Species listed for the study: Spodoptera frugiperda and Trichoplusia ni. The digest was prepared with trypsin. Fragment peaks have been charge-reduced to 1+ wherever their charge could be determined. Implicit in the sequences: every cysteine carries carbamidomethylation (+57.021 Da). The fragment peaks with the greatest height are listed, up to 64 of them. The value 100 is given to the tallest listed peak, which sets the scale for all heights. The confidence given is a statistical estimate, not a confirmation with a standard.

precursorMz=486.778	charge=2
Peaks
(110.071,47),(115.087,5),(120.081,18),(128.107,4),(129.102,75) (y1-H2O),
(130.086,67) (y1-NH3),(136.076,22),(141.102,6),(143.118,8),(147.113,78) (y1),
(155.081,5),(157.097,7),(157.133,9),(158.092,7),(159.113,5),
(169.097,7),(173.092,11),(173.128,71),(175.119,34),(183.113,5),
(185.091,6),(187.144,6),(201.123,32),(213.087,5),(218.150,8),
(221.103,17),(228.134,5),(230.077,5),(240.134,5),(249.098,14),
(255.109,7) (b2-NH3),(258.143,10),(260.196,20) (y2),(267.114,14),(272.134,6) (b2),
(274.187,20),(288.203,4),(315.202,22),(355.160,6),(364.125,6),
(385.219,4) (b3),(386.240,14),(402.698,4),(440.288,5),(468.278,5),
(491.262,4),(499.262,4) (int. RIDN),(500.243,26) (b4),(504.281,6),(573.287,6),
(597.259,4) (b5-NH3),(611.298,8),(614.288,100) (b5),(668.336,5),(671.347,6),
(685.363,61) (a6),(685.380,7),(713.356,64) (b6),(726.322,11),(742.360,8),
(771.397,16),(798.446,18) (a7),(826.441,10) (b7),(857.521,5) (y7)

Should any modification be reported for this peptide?
None to report.

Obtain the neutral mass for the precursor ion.
Evaluating 2 × (m/z − 1.00728) gives 971.541 Da.

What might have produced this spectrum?
DRIDNVIK
Reliability: very high
Other candidates: none

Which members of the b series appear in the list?
b2, b3, b4, b5, b6 and b7.